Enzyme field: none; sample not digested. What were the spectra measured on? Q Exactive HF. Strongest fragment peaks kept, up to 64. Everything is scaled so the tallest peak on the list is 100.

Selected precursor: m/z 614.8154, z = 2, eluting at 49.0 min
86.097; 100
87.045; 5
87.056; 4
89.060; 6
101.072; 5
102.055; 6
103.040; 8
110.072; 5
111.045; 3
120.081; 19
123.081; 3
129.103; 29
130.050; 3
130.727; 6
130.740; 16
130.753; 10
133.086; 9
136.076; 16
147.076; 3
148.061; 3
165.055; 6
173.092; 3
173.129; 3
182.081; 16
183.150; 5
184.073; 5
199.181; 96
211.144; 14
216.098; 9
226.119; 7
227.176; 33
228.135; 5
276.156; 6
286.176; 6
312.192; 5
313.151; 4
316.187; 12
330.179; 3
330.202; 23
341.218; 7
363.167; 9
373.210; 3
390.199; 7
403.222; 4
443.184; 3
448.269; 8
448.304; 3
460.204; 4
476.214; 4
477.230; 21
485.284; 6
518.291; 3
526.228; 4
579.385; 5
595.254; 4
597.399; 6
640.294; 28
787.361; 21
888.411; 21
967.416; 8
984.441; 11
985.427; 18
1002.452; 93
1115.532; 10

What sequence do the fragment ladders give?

The 2+ precursor at m/z 614.8154 corresponds to a neutral mass of 1227.616 Da.

y series, C-terminal end first, starting from the mass of water plus a proton (19.018):
y1 148.061: +129.043 = E
y2 276.156: +128.095 = K
y3 390.199: +114.043 = N
y4 477.230: +87.031 = S
y5 640.294: +163.064 = Y
y6 787.361: +147.067 = F
y7 888.411: +101.050 = T
y8 1002.452: +114.041 = N
y9 1115.532: +113.080 = L/I
Step from the final y ion to the whole peptide (MH+): 113.09 = L/I

b series from the N-terminal end, starting value H+ (1.007):
b2 227.176: +226.169 = maybe L/I + L/I
b3 341.218: +114.042 = N

The peptide in the match is IINTFYSNKE, at 1227.614 Da by calculation. The mass differences alone cannot distinguish L from I.

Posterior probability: 0.99
Fragment assignments: {"y1": 148.06, "y2": 276.16, "y3": 390.20, "y4": 477.23, "y5": 640.29, "y6": 787.36, "y7": 888.41, "y8": 1002.45, "y9": 1115.53, "b2": 227.18, "b3": 341.22, "y1-H2O": 130.05, "y4-NH3": 460.20, "y8-H2O": 984.44, "y8-NH3": 985.43, "a2": 199.18, "int NT": 216.10, "int IN": 228.14, "int SNK": 330.18, "int NTF": 363.17, "int NTFY": 526.23, "imm L/I": 86.10, "imm N": 87.06, "imm E": 102.06, "imm F": 120.08, "imm Y": 136.08}